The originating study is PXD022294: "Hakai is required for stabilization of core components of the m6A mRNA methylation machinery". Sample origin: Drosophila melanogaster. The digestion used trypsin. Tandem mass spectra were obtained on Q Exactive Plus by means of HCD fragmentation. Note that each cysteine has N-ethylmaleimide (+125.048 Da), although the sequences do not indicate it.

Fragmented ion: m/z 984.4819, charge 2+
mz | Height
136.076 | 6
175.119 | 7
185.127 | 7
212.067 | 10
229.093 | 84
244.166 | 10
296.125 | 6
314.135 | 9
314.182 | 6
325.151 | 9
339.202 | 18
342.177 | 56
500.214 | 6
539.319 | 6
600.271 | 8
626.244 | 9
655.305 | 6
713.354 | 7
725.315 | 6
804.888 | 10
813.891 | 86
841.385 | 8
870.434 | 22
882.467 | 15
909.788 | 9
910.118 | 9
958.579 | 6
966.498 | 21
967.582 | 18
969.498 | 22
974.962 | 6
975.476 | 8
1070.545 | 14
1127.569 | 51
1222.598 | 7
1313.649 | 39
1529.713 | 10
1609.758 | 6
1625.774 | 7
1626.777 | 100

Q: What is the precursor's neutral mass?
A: M = (m/z − 1.00728) × 2 = 1966.949 Da.

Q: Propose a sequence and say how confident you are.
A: NNLPSEWGTSGGTQSLGPR[Label:13C(6)15N(4)] (very strong)

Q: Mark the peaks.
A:
| m/z | ion |
|---|---|
| 185.127 | y(1) |
| 212.067 | b(2)-NH3 |
| 229.093 | b(2) |
| 296.125 | internal PSE-H2O |
| 314.135 | internal PSE |
| 314.182 | a(3) |
| 325.151 | b(3)-NH3 |
| 339.202 | y(3) |
| 342.177 | b(3) |
| 500.214 | internal PSEW |
| 539.319 | y(5) |
| 655.305 | b(6) |
| 804.888 | y(16)-H2O++ |
| 813.891 | y(16)++ |
| 841.385 | b(7) |
| 870.434 | y(17)++ |
| 882.467 | y(9) |
| 969.498 | y(10) |
| 975.476 | prec-H2O++ |
| 1070.545 | y(11) |
| 1127.569 | y(12) |
| 1313.649 | y(13) |
| 1529.713 | y(15) |
| 1609.758 | y(16)-NH3 |
| 1626.777 | y(16) |

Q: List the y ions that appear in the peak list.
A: y1, y3, y5, y9, y10, y11, y12, y13, y15, y16 and y17.

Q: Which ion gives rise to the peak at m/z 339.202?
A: Ion y(3) is the peak at m/z 339.202: the last 3 residues (GPR), charge 1+.

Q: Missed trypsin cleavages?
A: It has none.